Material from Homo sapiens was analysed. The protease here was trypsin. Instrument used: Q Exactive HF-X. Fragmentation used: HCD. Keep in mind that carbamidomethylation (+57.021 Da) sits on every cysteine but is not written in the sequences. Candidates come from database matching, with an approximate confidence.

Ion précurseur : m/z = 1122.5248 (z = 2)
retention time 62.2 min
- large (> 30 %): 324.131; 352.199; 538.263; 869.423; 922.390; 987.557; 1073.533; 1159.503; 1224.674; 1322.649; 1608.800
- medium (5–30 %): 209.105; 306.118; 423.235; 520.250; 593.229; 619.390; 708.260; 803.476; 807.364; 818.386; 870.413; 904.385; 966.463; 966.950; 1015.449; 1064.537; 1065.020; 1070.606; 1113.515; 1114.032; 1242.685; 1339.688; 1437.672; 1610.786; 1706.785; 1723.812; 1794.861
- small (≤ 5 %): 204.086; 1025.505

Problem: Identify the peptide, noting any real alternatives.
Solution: TLHADPGDDPGT(ph)PSPSPEVIR(+6)
Estimated confidence: 0.98

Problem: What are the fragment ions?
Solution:
internal-HA 209.105
internal-HAD 324.131
b3 352.199
b4 423.235
b5-H2O 520.250
b5 538.263
y5 619.390
y7 803.476
b8 807.364
b9-H2O 904.385
b9 922.390
y19-H3PO4 2+ 966.463
y9 987.557
y19 2+ 1015.449
y10-H3PO4 1070.606
p-H3PO4 2+ 1073.533
p-H2O 2+ 1113.515
b12-H3PO4 1159.503
y12-H3PO4 1224.674
y12 1322.649
y13-H3PO4 1339.688
y13 1437.672
y16-H3PO4 1608.800
y16 1706.785
y17-H3PO4 1723.812
y18-H3PO4 1794.861

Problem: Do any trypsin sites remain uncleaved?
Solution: None were missed.

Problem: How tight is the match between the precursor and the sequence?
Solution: The m/z calculates to 1122.5174, so the error is +6.6 ppm.

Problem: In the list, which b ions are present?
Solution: b3, b4, b5, b8 and b9.

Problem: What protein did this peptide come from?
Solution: GEM-interacting protein (GMIP, Q9P107), residues 649 to 669.